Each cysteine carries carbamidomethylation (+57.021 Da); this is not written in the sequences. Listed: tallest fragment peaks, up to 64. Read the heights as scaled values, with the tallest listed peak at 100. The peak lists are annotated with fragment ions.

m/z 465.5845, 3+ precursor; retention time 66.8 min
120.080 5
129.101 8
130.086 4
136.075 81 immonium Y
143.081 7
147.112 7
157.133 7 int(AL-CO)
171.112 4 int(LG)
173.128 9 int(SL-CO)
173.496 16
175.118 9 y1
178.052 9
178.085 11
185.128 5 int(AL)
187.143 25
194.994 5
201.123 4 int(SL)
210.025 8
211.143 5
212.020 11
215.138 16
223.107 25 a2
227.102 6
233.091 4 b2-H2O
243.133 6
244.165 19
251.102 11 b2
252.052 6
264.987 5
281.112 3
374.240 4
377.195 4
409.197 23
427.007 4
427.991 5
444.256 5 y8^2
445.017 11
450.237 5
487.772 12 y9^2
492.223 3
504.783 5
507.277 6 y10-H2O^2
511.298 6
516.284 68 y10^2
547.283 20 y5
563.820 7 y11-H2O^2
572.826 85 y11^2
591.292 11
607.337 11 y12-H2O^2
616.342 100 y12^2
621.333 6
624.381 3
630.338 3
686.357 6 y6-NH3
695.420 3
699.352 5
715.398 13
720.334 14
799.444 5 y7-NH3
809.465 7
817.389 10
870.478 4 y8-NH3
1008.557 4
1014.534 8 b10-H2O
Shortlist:
1. YSLGSALRPSTSR - high
Mods: none
Calculated monoisotopic mass: 1393.7314 Da
Mass error: +0.2 ppm
Intensity explained: 60%
Cleavages seen: 7 of 12
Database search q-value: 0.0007
Protein: Vimentin (Vim, P20152)
Protein positions: 38-50
Neutral mass: 1393.732 Da
Specificity: one end was not made by the enzyme

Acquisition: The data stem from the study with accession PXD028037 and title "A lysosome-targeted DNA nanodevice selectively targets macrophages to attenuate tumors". Derived from Mus musculus. Cells lysed in 4% sodium deoxycholate, reduced with DTT, alkylated with iodoacetamide, trypsin digested overnight, SDC removed by TFA precipitation, desalted on Oasis HLB µElution plate; LC-MS/MS on Orbitrap Fusion Lumos. For digestion, trypsin was used. Fragmentation by HCD; spectra measured on Orbitrap Fusion Lumos.